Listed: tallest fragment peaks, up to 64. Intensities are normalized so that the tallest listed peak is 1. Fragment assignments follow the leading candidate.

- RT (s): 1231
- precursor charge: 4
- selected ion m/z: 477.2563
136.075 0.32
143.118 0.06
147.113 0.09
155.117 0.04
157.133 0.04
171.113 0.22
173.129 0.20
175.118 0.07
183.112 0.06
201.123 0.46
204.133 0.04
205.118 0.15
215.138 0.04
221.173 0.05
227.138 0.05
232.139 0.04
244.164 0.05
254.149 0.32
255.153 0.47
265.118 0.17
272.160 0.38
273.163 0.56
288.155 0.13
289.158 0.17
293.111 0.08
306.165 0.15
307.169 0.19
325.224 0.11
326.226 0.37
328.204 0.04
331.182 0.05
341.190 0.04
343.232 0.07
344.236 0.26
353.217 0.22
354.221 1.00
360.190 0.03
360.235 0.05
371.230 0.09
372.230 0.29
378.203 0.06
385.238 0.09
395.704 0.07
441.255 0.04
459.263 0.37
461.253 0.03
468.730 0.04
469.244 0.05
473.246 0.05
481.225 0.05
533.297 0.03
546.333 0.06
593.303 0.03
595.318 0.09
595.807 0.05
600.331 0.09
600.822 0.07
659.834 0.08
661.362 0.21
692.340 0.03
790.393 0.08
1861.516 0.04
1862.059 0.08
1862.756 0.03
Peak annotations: y1 = 147.113 | b2-NH3 = 183.112 | y3 = 341.190 | y2 = 204.133 | y16 3+ = 593.303 | y6 = 692.340 | precursor-CH4SO 4+ = 461.253
Top hit: KANIRNM[Oxidation]SVIAHVDHGK
Match probability: 90%
Modified residues: oxidation on M7
Chemical formula: C80H136N28O24S
Error: -2.2 ppm
Share of listed intensity explained: 4%
Protein's organism: Homo sapiens

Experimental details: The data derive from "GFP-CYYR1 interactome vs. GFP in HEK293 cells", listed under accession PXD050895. organism=Homo sapiens. Conditions of this sample: strain: HEK293; material: cell lysate; extract: GFP-Trap affinity pull-down. Digestion protease: trypsin. Precursors were fragmented using HCD; instrument: Q Exactive HF-X.